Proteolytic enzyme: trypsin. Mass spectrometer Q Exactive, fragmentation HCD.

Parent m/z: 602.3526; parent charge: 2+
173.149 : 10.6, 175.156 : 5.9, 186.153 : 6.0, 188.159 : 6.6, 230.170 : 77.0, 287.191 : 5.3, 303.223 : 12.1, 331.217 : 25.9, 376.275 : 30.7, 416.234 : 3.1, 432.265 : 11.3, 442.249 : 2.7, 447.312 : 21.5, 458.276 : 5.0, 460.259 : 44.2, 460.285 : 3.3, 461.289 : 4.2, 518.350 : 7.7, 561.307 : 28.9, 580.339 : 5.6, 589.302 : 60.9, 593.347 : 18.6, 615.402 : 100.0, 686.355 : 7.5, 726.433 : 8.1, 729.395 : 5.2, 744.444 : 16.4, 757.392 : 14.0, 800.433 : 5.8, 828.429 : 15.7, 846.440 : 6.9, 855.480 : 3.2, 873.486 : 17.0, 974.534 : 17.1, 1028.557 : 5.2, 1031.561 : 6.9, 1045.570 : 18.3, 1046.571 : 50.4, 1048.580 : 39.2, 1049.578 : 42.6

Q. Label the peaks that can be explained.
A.
- 376.275: y1 +K[TMT6plex]
- 447.312: y2 +A
- 518.350: y3 +A
- 615.402: y4 +P
- 744.444: y5 +E
- 873.486: y6 +E
- 331.217: b1 +[TMT6plex]-T
- 460.259: b2 +E
- 589.302: b3 +E
- 686.355: b4 +P
- 757.392: b5 +A
- 828.429: b6 +A
- 726.433: y5-H2O
- 855.480: y6-H2O
- 442.249: b2-H2O
- 303.223: a1
- 432.265: a2
- 561.307: a3
- 729.395: a5
- 800.433: a6
- 593.347: parent-H2O^2
- 230.170: cleaved tag

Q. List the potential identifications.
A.
1) [TMT6plex]-TEEPAAK[TMT6plex], probability 99%

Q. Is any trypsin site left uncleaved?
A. No missed cleavages.

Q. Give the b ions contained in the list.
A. b1, b2, b3, b4, b5 and b6.

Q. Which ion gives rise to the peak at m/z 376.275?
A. What appears at m/z 376.275 is y1, namely the last residue (K), charge 1+.

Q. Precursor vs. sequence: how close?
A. Theoretical m/z 602.3529; mass error -0.5 ppm.